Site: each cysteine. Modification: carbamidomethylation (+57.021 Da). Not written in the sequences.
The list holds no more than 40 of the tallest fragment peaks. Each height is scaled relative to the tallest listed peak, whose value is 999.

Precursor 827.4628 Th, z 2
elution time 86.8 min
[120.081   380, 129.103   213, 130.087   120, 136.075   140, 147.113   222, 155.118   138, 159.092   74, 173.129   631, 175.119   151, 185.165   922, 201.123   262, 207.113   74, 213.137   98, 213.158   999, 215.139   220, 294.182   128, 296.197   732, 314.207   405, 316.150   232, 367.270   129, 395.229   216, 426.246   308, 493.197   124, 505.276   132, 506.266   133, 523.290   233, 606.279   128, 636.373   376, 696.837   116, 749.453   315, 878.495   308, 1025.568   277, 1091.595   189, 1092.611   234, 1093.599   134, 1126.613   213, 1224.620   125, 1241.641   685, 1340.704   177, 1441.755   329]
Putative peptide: VLTVDTFELLQTFK
How sure: confident
Runners-up: none found
Modified residues: none | Molecular formula: C78H124N16O23 | Monoisotopic mass: 1652.9025 Da | Precursor error: +5.1 ppm | Bonds covered: 12 of 13 | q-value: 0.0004 | Taxon: Dreissena polymorpha | Observed mass: 1652.911 Da
Fragment annotation: y1 at 147.113; y2 at 294.182; y3 at 395.229; y4 at 523.290; y5 at 636.373; y6 at 749.453; y7 at 878.495; y8 at 1025.568; y9 at 1126.613; y10 at 1241.641; y11 at 1340.704; y12 at 1441.755; b2 at 213.158; b3 at 314.207; y1-H2O at 129.103; y1-NH3 at 130.087; y4-H2O at 505.276; y4-NH3 at 506.266; y10-NH3 at 1224.620; b3-H2O at 296.197; a2 at 185.165; int TV-CO at 173.129; int TV at 201.123; int LT at 215.139; int TVD at 316.150; immonium F at 120.081

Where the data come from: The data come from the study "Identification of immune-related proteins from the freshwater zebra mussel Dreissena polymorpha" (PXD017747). Organism(s): Dreissena polymorpha. Digestion enzyme: trypsin. Spectra were acquired on Q Exactive HF.